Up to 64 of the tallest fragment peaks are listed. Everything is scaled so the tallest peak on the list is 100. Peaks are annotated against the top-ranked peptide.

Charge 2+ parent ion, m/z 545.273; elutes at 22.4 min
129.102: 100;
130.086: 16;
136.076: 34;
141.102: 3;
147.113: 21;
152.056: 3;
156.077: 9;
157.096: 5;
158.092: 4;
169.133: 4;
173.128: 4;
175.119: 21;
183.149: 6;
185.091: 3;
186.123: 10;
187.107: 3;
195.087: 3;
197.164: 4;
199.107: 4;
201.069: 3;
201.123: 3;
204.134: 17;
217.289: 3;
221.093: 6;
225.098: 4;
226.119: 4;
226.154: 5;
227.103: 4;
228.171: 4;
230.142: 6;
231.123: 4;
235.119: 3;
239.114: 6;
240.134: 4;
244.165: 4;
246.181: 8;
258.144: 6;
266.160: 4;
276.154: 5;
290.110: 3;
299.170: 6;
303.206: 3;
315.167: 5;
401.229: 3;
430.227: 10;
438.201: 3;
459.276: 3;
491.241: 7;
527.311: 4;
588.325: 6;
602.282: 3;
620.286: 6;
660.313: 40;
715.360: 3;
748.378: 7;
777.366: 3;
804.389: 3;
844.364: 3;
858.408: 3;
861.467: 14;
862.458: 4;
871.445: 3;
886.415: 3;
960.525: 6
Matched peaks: 147.113 y1, 244.165 y2, 430.227 y4, 258.144 b2, 660.313 b6, 129.102 y1-H2O, 130.086 y1-NH3, 226.154 y2-H2O, 240.134 b2-H2O
Likeliest peptide: KEETTAADPK
Match probability: 25%
Next best: IMRGSDPEGK 25%
More than one sequence is compatible with the scan.
Neutral mass: 1088.531 Da

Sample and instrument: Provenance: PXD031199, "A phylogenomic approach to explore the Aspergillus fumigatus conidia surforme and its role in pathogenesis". Sample conditions: material: conidial surface peptides (trypsin shaving); medium: potato dextrose agar. The digestion used trypsin. Instrument = Q Exactive HF.